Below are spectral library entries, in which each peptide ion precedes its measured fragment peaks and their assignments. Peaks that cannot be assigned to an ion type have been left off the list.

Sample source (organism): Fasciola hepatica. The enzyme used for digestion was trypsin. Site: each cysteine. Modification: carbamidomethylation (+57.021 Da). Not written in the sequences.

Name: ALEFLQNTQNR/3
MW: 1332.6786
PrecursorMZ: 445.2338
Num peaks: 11
185.131 193 b(2)
289.168 234 y(2)
314.173 292 b(3)
417.226 759 y(3)
518.258 526 y(4)
614.307 235 y(5)-H2O
632.314 999 y(5)
743.351 642 y(6)-NH3
760.375 350 y(6)
873.451 234 y(7)
1132.543 467 y(9)-NH3
Reliability: almost certain

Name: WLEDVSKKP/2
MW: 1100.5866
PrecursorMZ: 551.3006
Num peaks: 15
116.070 57 y(1)
272.171 112 a(2)
300.171 48 b(2)
429.223 21 b(3)
493.777 29 b(8)++
542.294 55 precursor-H2O++
558.369 28 y(5)
730.344 21 b(6)
802.442 135 y(7)
830.446 21 a(7)
858.454 21 b(7)
915.533 50 y(8)
969.496 28 b(8)-NH3
986.551 98 b(8)
1101.600 999 precursor
Reliability: highly likely

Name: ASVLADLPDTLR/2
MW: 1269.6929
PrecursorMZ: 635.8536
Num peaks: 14
175.116 73 y(1)
240.135 294 b(3)-H2O
258.141 343 b(3)
343.234 122 a(4)
371.225 122 b(4)
389.247 196 y(3)
424.263 98 b(5)-H2O
442.259 178 b(5)
557.279 122 b(6)
601.329 495 y(5)
670.387 147 b(7)
714.425 416 y(6)
829.436 570 y(7)
900.471 999 y(8)
Reliability: almost certain

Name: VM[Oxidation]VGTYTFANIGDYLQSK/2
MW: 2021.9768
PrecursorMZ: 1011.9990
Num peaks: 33
234.148 259 y(2)
247.108 739 b(2)
345.179 130 y(3)-NH3
346.173 415 b(3)
362.203 362 y(3)
403.204 155 b(4)
421.206 155 VGTY internal
475.285 258 y(4)
504.253 284 b(5)
603.315 136 b(6)-CH4SO
638.339 444 y(5)
639.322 207 a(6)
649.301 362 b(6)-H2O
667.317 233 b(6)
750.352 214 b(7)-H2O
753.375 258 y(6)
768.357 207 b(7)
810.397 419 y(7)
888.949 188 y(16)++
897.414 169 b(8)-H2O
923.478 291 y(8)
968.464 207 b(9)-H2O
986.468 207 b(9)
1003.478 164 precursor-NH3++
1037.540 698 y(9)
1108.561 999 y(10)
1213.605 325 b(11)
1255.621 660 y(11)
1338.686 169 y(12)-H2O
1356.693 651 y(12)
1519.748 672 y(13)
1620.812 551 y(14)
1677.840 341 y(15)
Reliability: almost certain

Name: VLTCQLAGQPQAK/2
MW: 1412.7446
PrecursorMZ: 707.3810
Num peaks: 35
147.111 36 y(1)
185.163 114 a(2)
213.158 150 b(2)
218.146 64 y(2)
226.118 68 QP internal
262.083 118 TC internal
289.095 106 CQ internal
297.156 50 PQA internal
314.213 43 b(3)
390.144 116 TCQ internal
425.247 63 y(4)-H2O
443.260 999 y(4)
456.231 43 b(4)-H2O
503.226 89 LTCQ internal
571.317 72 y(5)
584.286 54 b(5)-H2O
592.297 54 y(11)-H2O++
601.307 131 y(11)++
602.293 136 b(5)
628.342 592 y(6)
698.853 42 precursor-NH3++
699.377 905 y(7)
715.386 124 b(6)
768.411 57 b(7)-H2O
786.427 102 b(7)
812.469 386 y(8)
923.482 84 y(9)-NH3
940.518 268 y(9)
953.469 86 b(9)-H2O
971.494 182 b(9)
1100.562 280 y(10)
1184.566 88 y(11)-NH3
1201.612 292 y(11)
1267.648 61 b(12)
1413.755 970 precursor
Reliability: almost certain